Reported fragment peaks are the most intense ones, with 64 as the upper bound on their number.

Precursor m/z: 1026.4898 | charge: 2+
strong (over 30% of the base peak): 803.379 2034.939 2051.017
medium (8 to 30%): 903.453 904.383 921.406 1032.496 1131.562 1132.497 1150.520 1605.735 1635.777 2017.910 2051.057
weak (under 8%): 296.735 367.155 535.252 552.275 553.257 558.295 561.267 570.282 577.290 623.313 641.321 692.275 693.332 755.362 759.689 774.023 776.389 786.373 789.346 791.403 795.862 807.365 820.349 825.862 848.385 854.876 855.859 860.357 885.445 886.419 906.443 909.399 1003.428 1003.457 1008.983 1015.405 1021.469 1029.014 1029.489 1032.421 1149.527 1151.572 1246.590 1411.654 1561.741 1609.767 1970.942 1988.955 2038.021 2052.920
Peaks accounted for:
  693.332 y6
  807.365 y7
  921.406 y8
  1149.527 y10
  1411.654 y12
  570.282 b6
  641.321 b7
  903.453 b9
  1032.496 b10
  1131.562 b11
  561.267 y5-H2O
  789.346 y7-H2O
  904.383 y8-NH3
  1003.457 y9-NH3
  1132.497 y10-NH3
  367.155 b4-NH3
  552.275 b6-H2O
  553.257 b6-NH3
  623.313 b7-H2O
  786.373 b8-H2O
  885.445 b9-H2O
  886.419 b9-NH3
Ranking:
1) QGPTSVAYVEVNNNSM(ox)LNV (0.90)
Mods: oxidation on M16; Formula: C86H138N24O32S; Share of listed intensity explained: 33%; Backbone bonds with an ion: 7 of 18; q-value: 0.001; Measured neutral mass: 2050.965 Da; Order taken from the database: Q1-V6, Y8-V9, N14-V19

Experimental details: The proteins were cleaved with trypsin. Instrument used: timsTOF Pro. Fragmentation used: CID.